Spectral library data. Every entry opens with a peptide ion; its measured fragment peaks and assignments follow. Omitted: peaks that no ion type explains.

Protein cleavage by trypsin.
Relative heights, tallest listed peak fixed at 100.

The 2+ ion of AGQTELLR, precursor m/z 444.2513
-----
1. [129.066, 47.84] b2
2. [158.092, 12.00] y1-NH3
3. [175.119, 75.75] y1
4. [186.087, 52.24] internal GQ
5. [213.087, 9.31] internal TE-H2O
6. [229.129, 4.44] a3
7. [231.098, 10.44] internal TE
8. [257.124, 10.04] b3
9. [271.176, 15.89] y2-NH3
10. [288.203, 83.65] y2
11. [344.180, 9.18] internal TEL
12. [371.216, 32.19] y6-H2O(2+)
13. [384.260, 5.92] y3-NH3
14. [401.287, 45.64] y3
15. [512.318, 10.88] y4-H2O
16. [530.330, 42.29] y4
17. [613.367, 6.82] y5-H2O
18. [631.377, 100.00] y5
19. [741.420, 6.51] y6-H2O
20. [742.412, 19.83] y6-NH3
21. [759.434, 11.78] y6
22. [799.432, 11.03] y7-NH3
23. [816.456, 18.89] y7
-----
Match confidence: near certain, 99%

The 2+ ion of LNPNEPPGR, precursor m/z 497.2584
-----
1. [158.093, 5.70] y1-NH3
2. [175.119, 20.25] y1
3. [200.140, 8.29] a2
4. [211.108, 21.56] b2-NH3
5. [213.626, 7.25] y4(2+)
6. [228.134, 21.19] b2
7. [329.193, 14.81] y3
8. [341.144, 18.93] internal PNE
9. [375.184, 11.22] y7-NH3(2+)
10. [383.695, 33.89] y7(2+)
11. [408.236, 7.54] y4-H2O
12. [409.221, 13.54] y4-NH3
13. [426.245, 100.00] y4
14. [537.277, 9.23] y5-H2O
15. [555.287, 20.97] y5
16. [652.307, 8.48] y6-NH3
17. [669.330, 36.84] y6
18. [766.385, 66.60] y7
-----
Match confidence: near certain, 99%

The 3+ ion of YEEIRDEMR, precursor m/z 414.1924
-----
1. [136.076, 100.00] Imm-Y
2. [158.092, 5.57] y1-NH3
3. [175.119, 17.25] y1
4. [231.098, 2.80] internal EE-CO
5. [241.082, 1.77] internal EE-H2O
6. [259.092, 2.60] internal EE
7. [265.118, 11.08] a2
8. [289.132, 1.43] y2-NH3
9. [293.113, 2.21] b2
10. [306.159, 22.40] y2
11. [345.155, 1.42] y5-NH3(2+)
12. [353.668, 3.48] y5(2+)
13. [401.697, 2.08] y6-NH3(2+)
14. [410.210, 22.29] y6(2+)
15. [417.192, 1.46] y3-H2O
16. [435.202, 6.58] y3
17. [465.727, 6.33] y7-H2O(2+)
18. [474.732, 17.29] y7(2+)
19. [514.262, 4.08] internal EIRD
20. [530.248, 9.98] y8-H2O(2+)
21. [539.253, 27.64] y8(2+)
22. [550.228, 7.66] y4
23. [689.303, 6.33] y5-NH3
24. [802.386, 2.81] y6-NH3
-----
Match confidence: near certain, 99%

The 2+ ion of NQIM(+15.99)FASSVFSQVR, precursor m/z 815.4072
-----
1. [120.081, 21.50] Imm-F
2. [158.092, 4.86] y1-NH3
3. [175.119, 34.45] y1
4. [216.098, 4.74] internal SQ
5. [225.098, 9.53] b2-H2O
6. [226.082, 36.11] b2-NH3
7. [228.134, 4.53] internal QV
8. [243.109, 100.00] b2
9. [261.126, 15.50] internal IM(+15.99)
10. [267.116, 5.39] internal M(+15.99)F-CO
11. [274.188, 5.58] y2
12. [295.111, 5.35] internal M(+15.99)F
13. [339.164, 11.82] b3-NH3
14. [356.193, 32.71] b3
15. [389.182, 7.93] internal QIM(+15.99)
16. [408.195, 5.89] internal IM(+15.99)F
17. [472.250, 6.33] y4-NH3
18. [489.279, 13.05] y4
19. [503.226, 10.54] b4
20. [636.346, 20.84] y5
21. [822.448, 23.57] y7
22. [909.477, 55.18] y8
23. [980.515, 47.61] y9
24. [1127.585, 56.45] y10
25. [1210.621, 51.81] y11-CH4SO
26. [1274.616, 21.40] y11
27. [1323.707, 24.44] y12-CH4SO
28. [1387.697, 4.86] y12
-----
Match confidence: near certain, 99%

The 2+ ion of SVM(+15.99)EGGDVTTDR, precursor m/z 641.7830
-----
1. [157.108, 4.25] y1-H2O
2. [158.092, 6.27] y1-NH3
3. [159.113, 89.65] a2
4. [175.119, 66.11] y1
5. [187.108, 39.38] b2
6. [247.110, 4.71] internal VM(+15.99)
7. [249.090, 18.18] internal M(+15.99)E-CO
8. [259.074, 18.30] internal M(+15.99)E-H2O
9. [270.145, 7.60] b3-CH4SO
10. [277.085, 23.96] internal M(+15.99)E
11. [290.147, 4.57] y2
12. [334.106, 8.75] internal M(+15.99)EG
13. [334.143, 20.36] b3
14. [391.193, 12.35] y3
15. [475.217, 5.15] y9(2+)
16. [492.242, 37.96] y4
17. [516.732, 9.09] y10-CH4SO(2+)
18. [548.734, 6.40] y10(2+)
19. [591.309, 45.73] y5
20. [609.783, 4.71] prec-CH4SO(2+)
21. [706.338, 9.53] y6
22. [763.356, 28.25] y7
23. [820.378, 100.00] y8
24. [931.416, 19.13] y9-H2O
25. [949.422, 65.19] y9
26. [1032.460, 27.00] y10-CH4SO
27. [1096.464, 13.37] y10
-----
Match confidence: near certain, 99%